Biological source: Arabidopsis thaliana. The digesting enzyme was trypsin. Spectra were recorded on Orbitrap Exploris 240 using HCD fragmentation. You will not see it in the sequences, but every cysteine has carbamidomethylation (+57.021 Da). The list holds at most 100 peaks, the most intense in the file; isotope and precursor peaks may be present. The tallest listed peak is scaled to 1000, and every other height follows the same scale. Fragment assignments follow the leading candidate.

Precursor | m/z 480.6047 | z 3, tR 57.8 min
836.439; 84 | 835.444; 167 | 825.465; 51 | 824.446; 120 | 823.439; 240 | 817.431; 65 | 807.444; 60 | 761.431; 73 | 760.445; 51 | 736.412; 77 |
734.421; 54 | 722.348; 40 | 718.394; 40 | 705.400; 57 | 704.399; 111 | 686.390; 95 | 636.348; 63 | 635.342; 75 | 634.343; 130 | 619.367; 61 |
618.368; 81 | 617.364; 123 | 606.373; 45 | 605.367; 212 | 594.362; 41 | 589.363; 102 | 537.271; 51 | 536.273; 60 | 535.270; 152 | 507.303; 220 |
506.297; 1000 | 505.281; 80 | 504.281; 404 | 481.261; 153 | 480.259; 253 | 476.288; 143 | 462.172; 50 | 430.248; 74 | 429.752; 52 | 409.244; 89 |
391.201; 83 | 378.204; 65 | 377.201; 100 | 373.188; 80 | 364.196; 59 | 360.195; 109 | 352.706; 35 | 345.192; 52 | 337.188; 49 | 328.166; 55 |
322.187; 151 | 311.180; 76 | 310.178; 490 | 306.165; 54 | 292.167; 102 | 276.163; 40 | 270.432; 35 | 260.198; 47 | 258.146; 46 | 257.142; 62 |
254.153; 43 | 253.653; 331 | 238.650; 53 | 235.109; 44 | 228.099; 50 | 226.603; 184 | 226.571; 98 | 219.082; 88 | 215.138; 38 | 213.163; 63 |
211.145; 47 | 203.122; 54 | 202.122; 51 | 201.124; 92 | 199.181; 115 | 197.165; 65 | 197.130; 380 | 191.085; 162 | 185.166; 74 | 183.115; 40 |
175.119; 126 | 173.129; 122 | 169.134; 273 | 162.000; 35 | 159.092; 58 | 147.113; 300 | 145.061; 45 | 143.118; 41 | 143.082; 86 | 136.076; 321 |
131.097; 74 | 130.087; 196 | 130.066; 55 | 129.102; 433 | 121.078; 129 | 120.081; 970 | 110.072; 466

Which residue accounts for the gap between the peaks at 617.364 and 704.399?
The distance between the peaks is 87.035, which fits the residue mass of serine (S), 87.032.

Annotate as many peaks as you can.
147.113 is y1 +K, 310.178 is y2 +Y, 409.244 is y3 +V, 506.297 is y4 +P, 253.653 is y4++, 605.367 is y5 +V, 736.412 is y6 +M, 823.439 is y7 +S, 391.201 is b3 +KFD, 504.281 is b4 +I, 617.364 is b5 +I, 704.399 is b6 +S, 352.706 is b6++, 835.444 is b7 +M, 129.102 is y1-H2O, 130.087 is y1-NH3, 292.167 is y2-H2O, 360.195 is y6-NH3++, 373.188 is b3-H2O, 686.390 is b6-H2O, 817.431 is b7-H2O, 476.288 is a4, 807.444 is a7, 169.134 is int VP-CO, 173.129 is int IS-CO, 183.115 is int IS-H2O, 191.085 is int SM-CO, 197.130 is int VP, 201.124 is int IS, 219.082 is int SM, 120.081 is immonium F, 136.076 is immonium Y, 254.153 is y4++ M+1, 311.180 is y2 M+1, 505.281 is b4 M+1, 507.303 is y4 M+1, 606.373 is y5 M+1, 618.368 is b5 M+1, 619.367 is b5 M+2, 705.400 is b6 M+1, 824.446 is y7 M+1

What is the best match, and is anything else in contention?
KFDIISMVPVYK, high